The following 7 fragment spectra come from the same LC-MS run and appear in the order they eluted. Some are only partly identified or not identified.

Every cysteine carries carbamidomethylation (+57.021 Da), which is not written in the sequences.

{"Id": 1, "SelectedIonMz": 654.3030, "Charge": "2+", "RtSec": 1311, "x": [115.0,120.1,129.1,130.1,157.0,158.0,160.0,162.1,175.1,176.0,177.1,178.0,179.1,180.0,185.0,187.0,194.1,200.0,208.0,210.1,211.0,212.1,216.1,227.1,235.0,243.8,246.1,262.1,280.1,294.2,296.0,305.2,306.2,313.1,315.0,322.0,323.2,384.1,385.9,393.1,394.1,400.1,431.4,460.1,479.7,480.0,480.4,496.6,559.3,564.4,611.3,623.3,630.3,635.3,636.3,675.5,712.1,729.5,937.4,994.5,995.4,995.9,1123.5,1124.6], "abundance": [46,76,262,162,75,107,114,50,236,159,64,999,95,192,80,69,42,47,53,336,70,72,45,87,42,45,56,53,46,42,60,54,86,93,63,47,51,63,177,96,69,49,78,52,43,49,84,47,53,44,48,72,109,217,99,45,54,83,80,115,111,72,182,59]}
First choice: SPEGGSYAGAQAGR - 0.90
Precursor error: +1.0 ppm; Share of listed intensity explained: 17%
Fragment matches: y_1-NH3 at 158.0; y_1 at 175.1; b_2 at 185.0; y_4 at 431.4; y_6 at 559.3; y_7 at 630.3; y_10 at 937.4; y_11 at 994.5; y_12 at 1123.5; y_12 isotope at 1124.6

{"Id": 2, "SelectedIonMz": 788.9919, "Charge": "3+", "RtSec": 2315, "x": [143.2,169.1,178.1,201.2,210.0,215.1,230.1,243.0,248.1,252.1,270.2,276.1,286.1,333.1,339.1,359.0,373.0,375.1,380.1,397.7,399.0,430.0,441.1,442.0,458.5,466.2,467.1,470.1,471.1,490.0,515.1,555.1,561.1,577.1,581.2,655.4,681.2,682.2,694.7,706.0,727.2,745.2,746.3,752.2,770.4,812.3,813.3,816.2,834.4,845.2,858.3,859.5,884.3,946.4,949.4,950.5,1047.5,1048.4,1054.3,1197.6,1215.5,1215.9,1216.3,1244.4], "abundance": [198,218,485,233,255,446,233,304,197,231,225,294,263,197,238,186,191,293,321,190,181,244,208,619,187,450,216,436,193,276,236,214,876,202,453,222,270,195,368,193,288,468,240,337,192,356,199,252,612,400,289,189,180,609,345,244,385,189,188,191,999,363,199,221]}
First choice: LSTDCVDADGSSHADGAEWTRD - 0.90
Precursor error: -0.9 ppm; Share of listed intensity explained: 20%
Fragment matches: b_2 at 201.2; b_11(2+) at 561.1; b_5 or y_4 at 577.1; y_13(2+) at 694.7; y_14(2+) at 752.2; y_7 at 834.4; y_16(2+) at 845.2; y_8 at 949.4; y_8 isotope at 950.5; y_11 at 1244.4

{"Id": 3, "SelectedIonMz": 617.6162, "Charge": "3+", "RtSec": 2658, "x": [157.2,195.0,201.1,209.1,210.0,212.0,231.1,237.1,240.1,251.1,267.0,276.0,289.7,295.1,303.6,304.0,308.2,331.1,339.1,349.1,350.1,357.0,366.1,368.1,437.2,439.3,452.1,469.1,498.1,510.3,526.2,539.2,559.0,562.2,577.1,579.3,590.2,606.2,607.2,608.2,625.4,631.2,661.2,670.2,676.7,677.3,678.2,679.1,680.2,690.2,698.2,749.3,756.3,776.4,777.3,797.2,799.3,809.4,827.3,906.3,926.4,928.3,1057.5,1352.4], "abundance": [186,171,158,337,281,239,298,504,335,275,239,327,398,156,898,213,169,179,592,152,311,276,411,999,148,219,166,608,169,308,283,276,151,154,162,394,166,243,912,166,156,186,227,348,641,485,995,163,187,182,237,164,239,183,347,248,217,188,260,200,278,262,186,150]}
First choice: QQTEHAVEGDCDIHVL - 0.90
Precursor error: +0.2 ppm; Share of listed intensity explained: 32%
Fragment matches: y_2 at 231.1; b_2-NH3 at 240.1; y_3-H2O at 350.1; y_3 at 368.1; b_4-H2O at 469.1; y_10(2+) at 579.3; b_5-H2O at 606.2; b_5-NH3 at 607.2; b_5-NH3 isotope at 608.2; b_12-H2O(2+) at 676.7; y_6 at 756.3; b_7-H2O at 776.4; b_7-NH3 at 777.3; y_8 at 928.3; y_9 at 1057.5; b_12-H2O at 1352.4

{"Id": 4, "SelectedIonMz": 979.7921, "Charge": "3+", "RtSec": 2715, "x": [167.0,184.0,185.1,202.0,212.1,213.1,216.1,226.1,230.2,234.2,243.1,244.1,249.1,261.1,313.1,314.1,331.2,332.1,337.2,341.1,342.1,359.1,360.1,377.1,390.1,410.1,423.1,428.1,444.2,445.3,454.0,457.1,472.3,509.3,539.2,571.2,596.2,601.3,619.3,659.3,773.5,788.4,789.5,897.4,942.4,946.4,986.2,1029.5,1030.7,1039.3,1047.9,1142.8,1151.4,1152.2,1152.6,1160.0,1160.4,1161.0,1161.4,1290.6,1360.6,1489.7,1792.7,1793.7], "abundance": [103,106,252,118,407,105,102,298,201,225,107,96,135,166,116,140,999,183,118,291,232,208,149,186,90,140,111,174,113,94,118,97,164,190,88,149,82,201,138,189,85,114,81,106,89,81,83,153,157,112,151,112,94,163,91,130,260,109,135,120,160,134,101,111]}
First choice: QTFLEPQN[Deamidated]SVSSEETDDNKQNTLPSK - 0.70; else QTFLEPQ[Deamidated]NSVSSEETDDNKQNTLPSK - 0.25
Too few site-determining ions to place the modification firmly.
Fragment matches for the leading candidate: a_2 at 202.0; b_2-H2O at 212.1; y_2-H2O at 216.1; b_2 at 230.2; y_2 at 234.2; y_3-H2O at 313.1; y_3-NH3 at 314.1; y_3 at 331.2; b_3-H2O at 359.1; b_3 at 377.1; y_4 at 444.2; b_4-H2O at 472.3; b_5-H2O at 601.3; b_5 at 619.3; y_6 at 659.3; b_8-NH3 at 942.4; y_17(2+) at 946.4; y_9 at 1029.5; y_19(2+) at 1047.9; y_21(2+) at 1160.4; y_12 at 1360.6; y_13 at 1489.7; y_16 at 1792.7

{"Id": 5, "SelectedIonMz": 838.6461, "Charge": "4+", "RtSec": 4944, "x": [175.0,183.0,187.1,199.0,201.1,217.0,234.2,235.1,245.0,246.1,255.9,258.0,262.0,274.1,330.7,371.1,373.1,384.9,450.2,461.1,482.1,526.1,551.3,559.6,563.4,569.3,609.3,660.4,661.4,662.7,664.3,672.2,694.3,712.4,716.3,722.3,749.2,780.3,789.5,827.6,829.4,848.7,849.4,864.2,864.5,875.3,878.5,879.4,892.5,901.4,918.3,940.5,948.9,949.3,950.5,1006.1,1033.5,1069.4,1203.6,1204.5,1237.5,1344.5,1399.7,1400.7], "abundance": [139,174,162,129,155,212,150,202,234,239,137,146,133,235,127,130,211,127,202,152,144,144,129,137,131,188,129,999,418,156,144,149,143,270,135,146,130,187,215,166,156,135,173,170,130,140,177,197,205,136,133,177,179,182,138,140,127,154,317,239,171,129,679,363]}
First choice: SWTPFQESSEYIISCHPVGIDEEPLQFR - 0.90
Precursor error: -0.0 ppm; Share of listed intensity explained: 41%
Fragment matches: y_1 at 175.0; a_2 at 246.1; b_2 at 274.1; y_5(2+) at 330.7; y_3 at 450.2; y_4 at 563.4; y_5 at 660.4; y_5 isotope at 661.4; y_6 at 789.5; y_14(2+) at 849.4; y_15(2+) at 892.5; y_7-NH3 at 901.4; y_16(2+) at 948.9; y_8 at 1033.5; y_10 at 1203.6; y_10 isotope at 1204.5; y_12 at 1399.7; y_12 isotope at 1400.7

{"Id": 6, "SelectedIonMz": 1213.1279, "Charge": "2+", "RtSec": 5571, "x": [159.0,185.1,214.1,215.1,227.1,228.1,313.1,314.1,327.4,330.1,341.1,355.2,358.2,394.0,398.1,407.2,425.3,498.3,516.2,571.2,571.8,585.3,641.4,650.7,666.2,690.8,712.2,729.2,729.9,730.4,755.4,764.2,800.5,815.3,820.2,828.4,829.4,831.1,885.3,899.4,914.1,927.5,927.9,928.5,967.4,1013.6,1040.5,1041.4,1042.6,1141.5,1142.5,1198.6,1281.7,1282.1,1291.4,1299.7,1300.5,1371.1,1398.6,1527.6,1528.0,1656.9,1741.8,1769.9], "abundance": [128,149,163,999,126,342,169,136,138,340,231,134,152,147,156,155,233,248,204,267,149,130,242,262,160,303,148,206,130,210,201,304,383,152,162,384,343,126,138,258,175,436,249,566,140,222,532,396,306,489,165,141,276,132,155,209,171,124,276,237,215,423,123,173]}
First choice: REEEANVVLTGTVEEILNVDPV - 0.99
Precursor error: +1.2 ppm; Share of listed intensity explained: 43%
Fragment matches: y_2 at 215.1; y_3 at 330.1; b_3-NH3 at 398.1; a_4 at 516.2; b_6-NH3 at 712.2; b_6 at 729.2; b_7 at 828.4; a_8 at 899.4; b_8 at 927.5; b_9 at 1040.5; b_9 isotope at 1041.4; b_10 at 1141.5; b_10 isotope at 1142.5; b_11 at 1198.6; b_12-H2O at 1281.7; b_12 at 1299.7; b_12 isotope at 1300.5; b_13 at 1398.6; b_14 at 1527.6; b_15 at 1656.9; b_16 at 1769.9

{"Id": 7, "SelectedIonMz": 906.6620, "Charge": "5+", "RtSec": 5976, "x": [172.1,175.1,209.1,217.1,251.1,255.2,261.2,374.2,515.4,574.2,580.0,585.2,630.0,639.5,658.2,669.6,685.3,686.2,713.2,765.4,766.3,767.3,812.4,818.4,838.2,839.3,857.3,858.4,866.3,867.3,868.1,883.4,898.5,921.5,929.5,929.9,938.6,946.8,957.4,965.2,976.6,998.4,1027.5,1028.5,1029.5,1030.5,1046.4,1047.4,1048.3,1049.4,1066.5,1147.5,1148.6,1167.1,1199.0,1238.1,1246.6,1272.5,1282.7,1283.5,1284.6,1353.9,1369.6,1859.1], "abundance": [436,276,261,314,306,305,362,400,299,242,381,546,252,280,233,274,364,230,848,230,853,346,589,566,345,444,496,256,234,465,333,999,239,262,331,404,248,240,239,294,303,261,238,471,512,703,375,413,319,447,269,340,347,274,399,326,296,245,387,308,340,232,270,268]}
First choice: none found

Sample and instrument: The proteins had been digested by trypsin. MS/MS fragmentation: HCD. Fragment masses are of low resolution, good to about 0.5 m/z.